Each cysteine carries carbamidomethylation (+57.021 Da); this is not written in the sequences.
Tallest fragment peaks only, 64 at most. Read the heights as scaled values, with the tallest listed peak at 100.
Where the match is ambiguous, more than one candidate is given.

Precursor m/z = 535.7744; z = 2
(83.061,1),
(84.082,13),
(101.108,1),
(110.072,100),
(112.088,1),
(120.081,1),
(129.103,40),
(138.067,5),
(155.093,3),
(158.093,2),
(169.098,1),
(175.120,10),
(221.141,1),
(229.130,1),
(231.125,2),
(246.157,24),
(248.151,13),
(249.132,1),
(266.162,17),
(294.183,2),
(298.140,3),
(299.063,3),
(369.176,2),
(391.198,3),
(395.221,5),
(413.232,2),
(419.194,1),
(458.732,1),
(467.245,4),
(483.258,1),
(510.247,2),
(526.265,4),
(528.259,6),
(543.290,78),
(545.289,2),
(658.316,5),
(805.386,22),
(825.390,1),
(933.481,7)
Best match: HKFDPAEAR
Certainty: near certain
PTMs: none
Monoisotopic mass: 1069.5305 Da
Explained intensity: 85%
Bonds covered: 6 of 8
Neutral mass: 1069.534 Da
Residues the ladder does not order: P5-E7
Annotated peaks:
imm H: 110.072
y(5): 543.290
y(2): 246.157
y(7): 805.386
b(2): 266.162
b(2)-H2O: 248.151
imm K-NH3: 84.082
y(1): 175.120
y(8): 933.481
b(4): 528.259
y(6): 658.316
b(3)-H2O: 395.221
y(8)++: 467.245
y(5)-NH3: 526.265
internal KFD: 391.198
internal PAE: 298.140
internal PAEA: 369.176
b(4)-H2O: 510.247
y(1)-NH3: 158.093
b(3): 413.232
y(2)-NH3: 229.130
b(2)-NH3: 249.132
imm F: 120.081
imm K: 101.108
b(7): 825.390
internal PA: 169.098
imm R-NH3: 112.088
y(8)-NH3++: 458.732

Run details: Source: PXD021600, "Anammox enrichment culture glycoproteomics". Species listed for the study: Candidatus Kuenenia stuttgartensis and Candidatus Brocadia sapporoensis. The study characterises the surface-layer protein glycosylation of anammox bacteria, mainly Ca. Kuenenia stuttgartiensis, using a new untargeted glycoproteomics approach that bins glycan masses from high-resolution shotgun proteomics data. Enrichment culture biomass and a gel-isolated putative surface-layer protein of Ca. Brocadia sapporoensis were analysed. Recorded for this sample: material: enrichment culture biomass. Proteolysis was carried out with trypsin. Fragment spectra were generated by HCD and measured on Q Exactive.